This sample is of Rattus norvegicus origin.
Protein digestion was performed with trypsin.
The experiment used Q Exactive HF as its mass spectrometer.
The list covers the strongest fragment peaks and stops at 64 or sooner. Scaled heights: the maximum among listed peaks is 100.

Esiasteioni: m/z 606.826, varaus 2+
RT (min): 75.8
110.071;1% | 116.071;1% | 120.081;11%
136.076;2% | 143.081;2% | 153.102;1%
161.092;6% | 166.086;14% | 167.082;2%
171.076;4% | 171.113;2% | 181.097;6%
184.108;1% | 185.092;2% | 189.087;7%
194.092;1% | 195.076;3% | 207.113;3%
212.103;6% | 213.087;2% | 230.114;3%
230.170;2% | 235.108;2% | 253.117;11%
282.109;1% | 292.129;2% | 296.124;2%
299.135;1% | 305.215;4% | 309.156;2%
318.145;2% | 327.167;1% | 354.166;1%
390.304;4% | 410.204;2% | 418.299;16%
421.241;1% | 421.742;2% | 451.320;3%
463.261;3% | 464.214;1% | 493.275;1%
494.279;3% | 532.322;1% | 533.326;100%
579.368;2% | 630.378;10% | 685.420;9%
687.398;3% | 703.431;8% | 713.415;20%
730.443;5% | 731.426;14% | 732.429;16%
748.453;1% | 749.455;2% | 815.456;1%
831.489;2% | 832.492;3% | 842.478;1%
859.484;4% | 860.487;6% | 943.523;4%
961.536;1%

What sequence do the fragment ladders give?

For precursor m/z 606.826 and charge 2+: neutral mass 1211.637 Da.

y ladder, starting at 19.018 for water plus a proton, read from the C-terminus:
y1 166.086: +147.068 = F
y2 253.117: +87.031 = S
y3 354.166: +101.049 = T
Delta mass, final y ion to intact peptide (MH+): 858.48 = residues not identified by this step

Start at 1.007 (a proton) and follow the b series from the N-terminus:
b1 418.299: +417.292 = L/I with the terminal +304.21
b2 533.326: +115.027 = D
b3 630.378: +97.052 = P
b4 731.426: +101.048 = T
b5 859.484: +128.058 = Q
Taking water and the last b ion from MH+ leaves 335.15 = residues not identified by this step

Matched to (+304.21)-LDPTQTSF, 1211.636 Da calc. The ladders do not distinguish L from I.

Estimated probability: 0.99
Fragment assignments:
- b2, 533.326
- b4-H2O, 713.415
- b1, 418.299
- b4, 731.426
- y1, 166.086
- y2, 253.117
- imm(F), 120.081
- b3, 630.378
- a4, 703.431
- internal-TS, 189.087
- internal-TQ-H2O, 212.103
- internal-TS-CO, 161.092
- internal-TS-H2O, 171.076
- a1, 390.304
- b5, 859.484
- cleaved tag, 305.215
- internal-TQ, 230.114
- internal-DP, 213.087
- internal-DP-CO, 185.092
- internal-PTQ-H2O, 309.156
- y2-H2O, 235.108
- a5, 831.489
- internal-PTQ, 327.167
- y3, 354.166
- y4-H2O, 464.214